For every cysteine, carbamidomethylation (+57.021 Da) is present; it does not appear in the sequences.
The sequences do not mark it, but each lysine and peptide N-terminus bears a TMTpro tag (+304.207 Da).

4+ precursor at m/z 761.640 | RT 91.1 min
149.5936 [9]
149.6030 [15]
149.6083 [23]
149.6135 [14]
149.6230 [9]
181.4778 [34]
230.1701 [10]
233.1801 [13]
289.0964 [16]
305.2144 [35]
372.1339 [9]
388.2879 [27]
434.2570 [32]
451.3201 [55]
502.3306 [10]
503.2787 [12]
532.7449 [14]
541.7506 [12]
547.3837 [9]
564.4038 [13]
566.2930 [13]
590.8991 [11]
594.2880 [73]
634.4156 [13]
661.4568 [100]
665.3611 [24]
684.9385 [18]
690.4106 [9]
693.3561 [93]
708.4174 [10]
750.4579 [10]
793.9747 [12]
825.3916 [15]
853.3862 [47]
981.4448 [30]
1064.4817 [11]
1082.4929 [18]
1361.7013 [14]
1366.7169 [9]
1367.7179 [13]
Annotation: 451.3201 is y1 +K; 564.4038 is y2 +I; 661.4568 is y3 +P; 547.3837 is y4^2 +K; 590.8991 is y5^2 +S; 634.4156 is y6^2 +S; 684.9385 is y7^2 +T; 750.4579 is y8^2 +M; 793.9747 is y9^2 +S; 434.2570 is b1 +E; 594.2880 is b2 +C; 693.3561 is b3 +V; 853.3862 is b4 +C; 981.4448 is b5 +Q; 1082.4929 is b6 +T; 1064.4817 is b6-H2O; 566.2930 is a2; 665.3611 is a3; 825.3916 is a4; 289.0964 is internal-CQ; 708.4174 is internal-TSSK; 305.2144 is tag ion
Candidate sequences:
1) ECVCQTCSQSMTSSKPIK, 0.99
Modifications: only the fixed ones
Calculated mass: 3042.5428 Da
Intensity explained: 72%
Bond coverage: 15 of 17
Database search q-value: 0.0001
From protein: Actin-binding LIM protein 3 (Ablim3, Q69ZX8)
Protein positions: 127-144
Residues whose order the peaks leave open: C7-Q9

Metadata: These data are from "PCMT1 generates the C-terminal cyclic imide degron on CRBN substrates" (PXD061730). Species listed for the study: Homo sapiens and Mus musculus. The digest was prepared with trypsin. Fragmentation by HCD; spectra measured on Orbitrap Eclipse.